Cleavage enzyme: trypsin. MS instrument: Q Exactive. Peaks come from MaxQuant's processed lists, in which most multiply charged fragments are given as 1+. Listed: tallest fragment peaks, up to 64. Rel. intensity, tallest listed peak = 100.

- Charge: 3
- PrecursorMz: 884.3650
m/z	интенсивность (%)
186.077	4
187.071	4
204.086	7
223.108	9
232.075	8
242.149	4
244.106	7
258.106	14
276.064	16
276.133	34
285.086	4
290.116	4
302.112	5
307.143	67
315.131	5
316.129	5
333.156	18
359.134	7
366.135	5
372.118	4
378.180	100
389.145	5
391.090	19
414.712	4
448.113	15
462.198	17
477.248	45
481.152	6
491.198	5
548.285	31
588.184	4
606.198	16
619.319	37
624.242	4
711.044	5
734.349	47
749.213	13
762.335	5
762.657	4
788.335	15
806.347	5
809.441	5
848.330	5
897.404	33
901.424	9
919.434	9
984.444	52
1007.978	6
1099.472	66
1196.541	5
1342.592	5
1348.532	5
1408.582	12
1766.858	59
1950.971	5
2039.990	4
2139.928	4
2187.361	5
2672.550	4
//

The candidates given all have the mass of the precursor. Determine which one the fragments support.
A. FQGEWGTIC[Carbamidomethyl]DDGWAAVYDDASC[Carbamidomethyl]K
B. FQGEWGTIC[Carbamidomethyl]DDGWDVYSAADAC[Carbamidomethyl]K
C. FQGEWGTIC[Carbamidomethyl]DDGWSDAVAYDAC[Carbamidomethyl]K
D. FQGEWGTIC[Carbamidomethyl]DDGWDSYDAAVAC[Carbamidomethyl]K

FQGEWGTIC[Carbamidomethyl]DDGWDSYDAAVAC[Carbamidomethyl]K (D). Match counts for b and y ions: 8 for A, 10 for B, 10 for C and 14 for D.

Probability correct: 0.99
Peak assignments: [(187.071, "internal-GE"), (232.075, "internal-AC[Carbamidomethyl]"), (242.149, "internal-AAV"), (244.106, "internal-WG"), (258.106, "internal-DAA"), (276.064, "internal-C[Carbamidomethyl]D"), (276.133, "b2"), (290.116, "y2-NH3"), (302.112, "internal-WD"), (307.143, "y2"), (315.131, "internal-QGE"), (316.129, "b3-NH3"), (333.156, "b3"), (359.134, "internal-DGW"), (378.180, "y3"), (389.145, "internal-WDS"), (391.090, "internal-C[Carbamidomethyl]DD"), (448.113, "internal-C[Carbamidomethyl]DDG"), (462.198, "b4"), (477.248, "y4"), (481.152, "internal-DSYD"), (548.285, "y5"), (619.319, "y6"), (734.349, "y7"), (788.335, "b7-H2O"), (806.347, "b7"), (897.404, "y8"), (901.424, "b8-H2O"), (919.434, "b8"), (984.444, "y9"), (1099.472, "y10"), (1348.532, "b12-H2O")]